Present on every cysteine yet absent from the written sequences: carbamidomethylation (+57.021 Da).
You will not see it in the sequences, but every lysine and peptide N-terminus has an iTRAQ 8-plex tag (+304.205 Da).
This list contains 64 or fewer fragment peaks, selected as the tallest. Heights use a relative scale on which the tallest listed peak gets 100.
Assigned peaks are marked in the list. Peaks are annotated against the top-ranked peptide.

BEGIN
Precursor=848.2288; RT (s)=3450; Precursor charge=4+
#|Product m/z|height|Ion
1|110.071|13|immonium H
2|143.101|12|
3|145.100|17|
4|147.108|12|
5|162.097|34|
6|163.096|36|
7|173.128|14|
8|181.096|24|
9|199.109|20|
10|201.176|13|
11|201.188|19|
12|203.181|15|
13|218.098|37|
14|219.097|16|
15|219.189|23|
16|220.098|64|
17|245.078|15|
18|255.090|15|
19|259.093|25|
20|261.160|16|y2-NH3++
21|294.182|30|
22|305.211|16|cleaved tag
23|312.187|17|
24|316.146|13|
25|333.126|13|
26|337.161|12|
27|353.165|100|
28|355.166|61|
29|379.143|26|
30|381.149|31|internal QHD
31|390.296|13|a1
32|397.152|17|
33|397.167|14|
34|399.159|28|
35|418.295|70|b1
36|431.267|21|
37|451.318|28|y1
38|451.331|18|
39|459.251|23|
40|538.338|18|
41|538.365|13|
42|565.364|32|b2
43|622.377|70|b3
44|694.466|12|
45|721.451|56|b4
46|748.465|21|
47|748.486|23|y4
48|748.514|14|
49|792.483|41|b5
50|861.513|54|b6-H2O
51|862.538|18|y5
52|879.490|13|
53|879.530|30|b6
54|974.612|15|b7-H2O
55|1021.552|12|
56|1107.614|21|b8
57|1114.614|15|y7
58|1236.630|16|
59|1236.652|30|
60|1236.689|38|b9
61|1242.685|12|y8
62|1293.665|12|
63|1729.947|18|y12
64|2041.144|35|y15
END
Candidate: LFGVASIDEIPTLFVLQQHDNPLSK (0.99)
Molecular formula: C142[13C]14H249N37[15N]2O44; Calculated monoisotopic mass: 3388.8856 Da; Bonds covered: 15 of 24; Residues whose order the peaks leave open: I7-D8, P11-L13, F14-Q17, H19-D20, P22-S24

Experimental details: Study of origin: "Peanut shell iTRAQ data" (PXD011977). Taxon: Arachis hypogaea. Experimental condition: run type: fraction series; material: shell; extract: high-pH reversed-phase peptide fraction; itraq channels: mixed treatment conditions. Proteolysis: trypsin. Source instrument: TripleTOF 5600.